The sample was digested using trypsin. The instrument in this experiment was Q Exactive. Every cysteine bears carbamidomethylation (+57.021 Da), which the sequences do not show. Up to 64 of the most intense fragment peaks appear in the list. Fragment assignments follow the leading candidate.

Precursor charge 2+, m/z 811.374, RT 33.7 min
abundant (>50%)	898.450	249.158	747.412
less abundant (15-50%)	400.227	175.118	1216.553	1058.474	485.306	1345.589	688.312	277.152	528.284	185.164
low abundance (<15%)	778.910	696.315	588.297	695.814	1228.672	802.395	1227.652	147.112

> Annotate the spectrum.
175.118: y1; 400.227: y4; 528.284: y6; 688.312: y7; 898.450: y9; 1058.474: y10; 1216.553: y12; 1345.589: y13; 277.152: b2; 249.158: a2

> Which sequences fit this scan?
YIEGTCPICGAPGAR
Confidence: high
Alternative assignments: nothing close

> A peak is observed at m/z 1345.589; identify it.
It is y13 at m/z 1345.589: the last 13 residues (EGTCPICGAPGAR), charge 1+.